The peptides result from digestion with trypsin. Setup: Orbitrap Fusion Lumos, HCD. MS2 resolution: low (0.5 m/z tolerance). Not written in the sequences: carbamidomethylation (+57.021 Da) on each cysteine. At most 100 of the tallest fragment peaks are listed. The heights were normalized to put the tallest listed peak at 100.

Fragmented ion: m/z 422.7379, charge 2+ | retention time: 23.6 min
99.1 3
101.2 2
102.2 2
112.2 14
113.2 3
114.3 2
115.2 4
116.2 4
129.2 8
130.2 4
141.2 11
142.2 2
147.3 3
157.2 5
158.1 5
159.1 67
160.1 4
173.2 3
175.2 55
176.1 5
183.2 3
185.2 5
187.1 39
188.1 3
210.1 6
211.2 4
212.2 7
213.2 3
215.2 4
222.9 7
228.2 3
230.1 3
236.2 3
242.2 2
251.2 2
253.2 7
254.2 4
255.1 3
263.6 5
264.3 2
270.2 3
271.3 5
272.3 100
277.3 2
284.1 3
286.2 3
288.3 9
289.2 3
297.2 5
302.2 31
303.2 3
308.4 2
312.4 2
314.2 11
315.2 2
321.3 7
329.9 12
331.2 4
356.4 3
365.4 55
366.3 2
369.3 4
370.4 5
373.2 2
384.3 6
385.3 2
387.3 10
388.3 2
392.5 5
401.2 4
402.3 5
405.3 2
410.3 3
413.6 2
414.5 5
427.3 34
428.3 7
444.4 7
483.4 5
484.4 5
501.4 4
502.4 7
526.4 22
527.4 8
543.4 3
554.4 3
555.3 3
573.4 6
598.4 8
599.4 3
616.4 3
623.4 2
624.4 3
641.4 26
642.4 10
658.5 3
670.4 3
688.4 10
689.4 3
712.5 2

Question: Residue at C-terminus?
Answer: That is arginine (R).

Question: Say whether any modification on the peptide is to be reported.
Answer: No, nothing to report.

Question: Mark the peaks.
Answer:
  175.2 y1
  331.2 y2
  444.4 y3
  543.4 y4
  272.3 y4++
  658.5 y5
  329.9 y5++
  365.4 y6++
  187.1 b2
  302.2 b3
  401.2 b4
  670.4 b6
  314.2 y2-NH3
  427.3 y3-NH3
  526.4 y4-NH3
  641.4 y5-NH3
  284.1 b3-H2O
  159.1 a2
  428.3 y3-NH3 isotope
  527.4 y4-NH3 isotope
  642.4 y5-NH3 isotope

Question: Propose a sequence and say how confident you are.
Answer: DADVLRR [99%]

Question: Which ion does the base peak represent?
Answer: m/z 272.3 is assigned as y4++, that is, the last 4 residues (VLRR), charge 2+.

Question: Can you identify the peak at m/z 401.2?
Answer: m/z 401.2 represents b4, namely the first 4 residues (DADV), charge 1+.